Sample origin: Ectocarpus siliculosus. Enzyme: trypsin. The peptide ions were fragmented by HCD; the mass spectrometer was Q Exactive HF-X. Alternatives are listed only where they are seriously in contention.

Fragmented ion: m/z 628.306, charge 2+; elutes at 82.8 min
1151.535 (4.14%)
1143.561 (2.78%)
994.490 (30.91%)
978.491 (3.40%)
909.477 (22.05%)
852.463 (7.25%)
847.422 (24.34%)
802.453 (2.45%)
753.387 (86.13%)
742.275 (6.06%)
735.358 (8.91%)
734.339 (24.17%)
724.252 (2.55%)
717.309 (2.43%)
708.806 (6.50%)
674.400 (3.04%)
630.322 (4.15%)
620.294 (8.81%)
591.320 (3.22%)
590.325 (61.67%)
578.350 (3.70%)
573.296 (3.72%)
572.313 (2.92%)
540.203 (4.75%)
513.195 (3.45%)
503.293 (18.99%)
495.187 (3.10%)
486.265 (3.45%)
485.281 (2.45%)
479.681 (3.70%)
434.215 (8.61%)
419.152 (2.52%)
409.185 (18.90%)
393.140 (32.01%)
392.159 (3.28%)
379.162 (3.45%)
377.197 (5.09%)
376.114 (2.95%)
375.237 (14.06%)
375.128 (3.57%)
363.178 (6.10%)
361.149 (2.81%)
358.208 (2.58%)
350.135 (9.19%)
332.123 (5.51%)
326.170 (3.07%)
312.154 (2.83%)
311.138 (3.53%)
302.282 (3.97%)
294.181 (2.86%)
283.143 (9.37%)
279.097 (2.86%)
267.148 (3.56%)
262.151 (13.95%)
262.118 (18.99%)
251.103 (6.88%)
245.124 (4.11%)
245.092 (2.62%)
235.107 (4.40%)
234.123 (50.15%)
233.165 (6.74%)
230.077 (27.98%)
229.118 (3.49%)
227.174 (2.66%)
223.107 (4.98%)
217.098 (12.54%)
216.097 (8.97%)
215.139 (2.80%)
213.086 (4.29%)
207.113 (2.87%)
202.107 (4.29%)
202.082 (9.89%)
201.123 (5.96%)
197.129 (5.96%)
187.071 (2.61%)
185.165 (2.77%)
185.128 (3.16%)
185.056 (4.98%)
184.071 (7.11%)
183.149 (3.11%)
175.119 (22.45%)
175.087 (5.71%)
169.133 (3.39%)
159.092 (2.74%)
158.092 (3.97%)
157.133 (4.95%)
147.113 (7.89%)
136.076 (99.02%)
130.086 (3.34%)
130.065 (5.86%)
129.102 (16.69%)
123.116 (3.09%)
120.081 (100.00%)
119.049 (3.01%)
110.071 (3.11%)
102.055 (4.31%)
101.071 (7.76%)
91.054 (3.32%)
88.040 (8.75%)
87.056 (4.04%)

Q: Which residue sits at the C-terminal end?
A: Arginine (R).

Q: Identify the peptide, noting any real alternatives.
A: NFFLNWAGMR (99%)

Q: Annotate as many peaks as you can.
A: a1 = 87.056; immonium F = 120.081; y1-NH3 = 158.092; immonium W = 159.092; y1 = 175.119; a2 = 234.123; b2-NH3 = 245.092; b2 = 262.118; y3 = 363.178; b3-NH3 = 392.159; b3 = 409.185; y4 = 434.215; y5 = 620.294; y6-NH3 = 717.309; y6 = 734.339; y7 = 847.422; y8 = 994.490
Further peaks fit a co-eluting peptide: NDYFSDFSGVYSQISR (3+), giving b2 = 230.077; y2 = 262.151; y3 = 375.237; b3 = 393.140; y4 = 503.293; b4 = 540.203; y5 = 590.325; y6 = 753.387; y8 = 909.477